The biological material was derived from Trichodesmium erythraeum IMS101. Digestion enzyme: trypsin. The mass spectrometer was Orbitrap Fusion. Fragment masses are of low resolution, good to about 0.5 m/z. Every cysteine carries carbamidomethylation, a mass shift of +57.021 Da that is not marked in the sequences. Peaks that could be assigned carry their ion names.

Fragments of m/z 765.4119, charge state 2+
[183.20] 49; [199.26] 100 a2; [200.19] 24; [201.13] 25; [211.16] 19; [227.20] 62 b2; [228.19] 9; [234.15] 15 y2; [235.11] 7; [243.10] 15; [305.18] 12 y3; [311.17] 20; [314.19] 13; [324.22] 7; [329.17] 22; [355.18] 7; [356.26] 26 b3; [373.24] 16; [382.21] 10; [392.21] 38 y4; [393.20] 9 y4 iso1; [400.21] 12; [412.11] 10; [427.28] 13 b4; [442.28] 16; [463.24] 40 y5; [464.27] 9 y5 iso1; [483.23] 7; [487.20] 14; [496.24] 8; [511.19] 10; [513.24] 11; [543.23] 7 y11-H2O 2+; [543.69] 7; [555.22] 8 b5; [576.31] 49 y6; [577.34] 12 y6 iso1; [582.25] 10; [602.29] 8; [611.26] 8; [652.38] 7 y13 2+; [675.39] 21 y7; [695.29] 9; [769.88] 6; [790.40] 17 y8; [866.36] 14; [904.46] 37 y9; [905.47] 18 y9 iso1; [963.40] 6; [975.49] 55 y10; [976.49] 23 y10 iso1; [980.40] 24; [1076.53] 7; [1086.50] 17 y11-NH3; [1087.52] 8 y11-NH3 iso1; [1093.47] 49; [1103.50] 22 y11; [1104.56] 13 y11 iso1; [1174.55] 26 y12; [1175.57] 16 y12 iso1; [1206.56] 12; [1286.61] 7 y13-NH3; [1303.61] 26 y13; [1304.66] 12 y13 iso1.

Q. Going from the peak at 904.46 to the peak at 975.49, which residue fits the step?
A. A residue mass of 71.04, that of alanine (A), matches the observed gap of 71.03.

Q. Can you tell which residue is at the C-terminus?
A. The residue is lysine (K).

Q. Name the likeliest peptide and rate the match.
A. {"LLEAQANDVLASASK": "very strong, 99%"}